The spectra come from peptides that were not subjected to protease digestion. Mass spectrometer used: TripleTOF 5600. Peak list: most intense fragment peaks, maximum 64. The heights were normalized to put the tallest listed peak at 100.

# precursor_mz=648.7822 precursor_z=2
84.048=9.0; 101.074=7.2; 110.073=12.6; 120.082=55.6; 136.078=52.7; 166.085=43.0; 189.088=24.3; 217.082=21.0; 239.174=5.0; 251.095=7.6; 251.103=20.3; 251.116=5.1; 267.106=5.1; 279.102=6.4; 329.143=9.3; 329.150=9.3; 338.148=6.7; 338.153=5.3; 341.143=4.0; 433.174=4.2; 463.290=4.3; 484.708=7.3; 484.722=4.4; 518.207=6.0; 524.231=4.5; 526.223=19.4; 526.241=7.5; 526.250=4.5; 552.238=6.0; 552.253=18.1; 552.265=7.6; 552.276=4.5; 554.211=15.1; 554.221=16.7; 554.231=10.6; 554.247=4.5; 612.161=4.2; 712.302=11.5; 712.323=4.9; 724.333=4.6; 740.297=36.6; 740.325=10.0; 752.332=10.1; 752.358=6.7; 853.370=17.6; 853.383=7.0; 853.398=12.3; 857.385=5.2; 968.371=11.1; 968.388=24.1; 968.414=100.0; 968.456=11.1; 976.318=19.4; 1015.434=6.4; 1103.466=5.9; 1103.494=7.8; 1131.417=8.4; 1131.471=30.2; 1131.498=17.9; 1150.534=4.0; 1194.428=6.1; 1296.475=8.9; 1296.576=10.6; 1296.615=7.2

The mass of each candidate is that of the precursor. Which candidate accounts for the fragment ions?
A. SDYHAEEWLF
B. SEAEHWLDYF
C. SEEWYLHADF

B
For the b and y ions, the match counts are 2 for A, 9 for B and 3 for C.

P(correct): 0.99
Fragment matches: b8 (968.414), immonium F (120.082), immonium Y (136.078), y1 (166.085), b6 (740.297), b9 (1131.471), a2 (189.088), b2 (217.082), a5 (526.223), internal-HWLD (552.253), b5 (554.221), immonium H (110.073), a6 (712.302), y2 (329.150), b8 2+ (484.708), b7 (853.383), internal-AEH (338.148), internal-EH (267.106)